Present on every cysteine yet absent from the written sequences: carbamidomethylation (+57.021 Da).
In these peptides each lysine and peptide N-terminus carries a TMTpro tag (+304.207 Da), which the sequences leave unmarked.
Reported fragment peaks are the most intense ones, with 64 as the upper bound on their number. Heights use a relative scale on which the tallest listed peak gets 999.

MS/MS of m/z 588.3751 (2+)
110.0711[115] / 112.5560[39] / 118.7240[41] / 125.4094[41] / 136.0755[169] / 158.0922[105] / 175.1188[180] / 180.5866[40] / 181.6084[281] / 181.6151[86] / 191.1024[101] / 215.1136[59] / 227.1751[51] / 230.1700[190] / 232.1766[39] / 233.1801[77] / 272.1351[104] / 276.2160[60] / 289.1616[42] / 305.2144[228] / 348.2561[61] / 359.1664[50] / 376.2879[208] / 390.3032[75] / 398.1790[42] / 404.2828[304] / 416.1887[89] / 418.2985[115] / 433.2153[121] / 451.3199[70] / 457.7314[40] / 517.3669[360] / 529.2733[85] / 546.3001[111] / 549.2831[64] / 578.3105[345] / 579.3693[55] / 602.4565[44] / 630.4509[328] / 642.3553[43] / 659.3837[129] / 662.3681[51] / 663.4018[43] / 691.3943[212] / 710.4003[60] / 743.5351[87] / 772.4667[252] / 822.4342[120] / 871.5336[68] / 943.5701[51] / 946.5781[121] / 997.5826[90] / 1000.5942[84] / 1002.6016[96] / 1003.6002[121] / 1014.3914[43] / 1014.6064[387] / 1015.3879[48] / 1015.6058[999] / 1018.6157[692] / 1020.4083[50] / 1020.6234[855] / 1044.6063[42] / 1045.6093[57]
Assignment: VLIIGSGGR
Match probability: 0.99
Could also be: none in contention
Modifications: only the fixed ones
Elemental formula: C46[13C]7H95N13[15N]2O14
Theoretical neutral mass: 1174.7358 Da
Precursor error: -0.2 ppm
Share of listed intensity explained: 32%
Bonds covered: 6 of 8
Precursor neutral mass: 1174.736 Da
Order not shown by the fragments: G5-S6
Assignments:
158.0922 y(1)-NH3
175.1188 y(1)
215.1136 y(2)-NH3
272.1351 y(3)-NH3
289.1616 y(3)
305.2144 intact tag
359.1664 y(4)-NH3
376.2879 a(1)
404.2828 b(1)
416.1887 y(5)-NH3
433.2153 y(5)
517.3669 b(2)
529.2733 y(6)-NH3
546.3001 y(6)
579.3693 precursor-H2O(2+)
602.4565 a(3)
630.4509 b(3)
642.3553 y(7)-NH3
659.3837 y(7)
743.5351 b(4)
772.4667 y(8)

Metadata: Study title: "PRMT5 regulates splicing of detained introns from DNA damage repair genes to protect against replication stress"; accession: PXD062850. Organism: Homo sapiens. Sample conditions: material: Merkel cell carcinoma cells. Digestion: trypsin. Fragmentation by HCD; spectra measured on Orbitrap Eclipse.